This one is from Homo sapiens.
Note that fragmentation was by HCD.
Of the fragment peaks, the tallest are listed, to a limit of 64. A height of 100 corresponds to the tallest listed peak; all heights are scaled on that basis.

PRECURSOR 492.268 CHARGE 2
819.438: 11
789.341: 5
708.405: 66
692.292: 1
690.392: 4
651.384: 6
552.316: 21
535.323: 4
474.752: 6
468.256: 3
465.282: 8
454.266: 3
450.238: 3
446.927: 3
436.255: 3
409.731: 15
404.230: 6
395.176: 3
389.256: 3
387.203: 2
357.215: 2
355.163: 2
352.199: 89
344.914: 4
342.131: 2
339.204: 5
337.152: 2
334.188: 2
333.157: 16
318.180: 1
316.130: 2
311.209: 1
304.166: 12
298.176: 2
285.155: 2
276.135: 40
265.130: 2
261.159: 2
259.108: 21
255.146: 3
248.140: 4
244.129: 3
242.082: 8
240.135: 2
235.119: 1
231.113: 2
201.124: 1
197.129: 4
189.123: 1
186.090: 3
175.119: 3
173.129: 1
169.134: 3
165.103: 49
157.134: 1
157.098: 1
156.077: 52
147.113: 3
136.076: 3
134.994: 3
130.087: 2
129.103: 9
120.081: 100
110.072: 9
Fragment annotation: 156.077 [y1]; 255.146 [y2]; 352.199 [y3]; 465.282 [y4]; 552.316 [y5]; 651.384 [y6]; 708.405 [y7]; 276.135 [b2]; 333.157 [b3]; 334.188 [y3-H2O]; 690.392 [y7-H2O]; 819.438 [y8-NH3]; 409.731 [y8-H2O^2]; 259.108 [b2-NH3]; 316.130 [b3-NH3]; 248.140 [a2]; 129.103 [internal-GV-CO]; 157.098 [internal-GV]; 169.134 [internal-PV-CO]; 173.129 [internal-SL-CO]; 197.129 [internal-PV]; 201.124 [internal-SL]; 244.129 [internal-GVS]; 285.155 [internal-QGV]; 298.176 [internal-SLP]; 357.215 [internal-GVSL]; 110.072 [imm H]; 120.081 [imm F]
Assignment: FQGVSLPVH
Chance of being right: 99%
PTMs: none
Chemical formula: C46H70N12O12
Backbone bonds with an ion: 7 of 8
Taxon: Homo sapiens
Precursor neutral mass: 982.521 Da
Residues whose order the peaks leave open: F1-Q2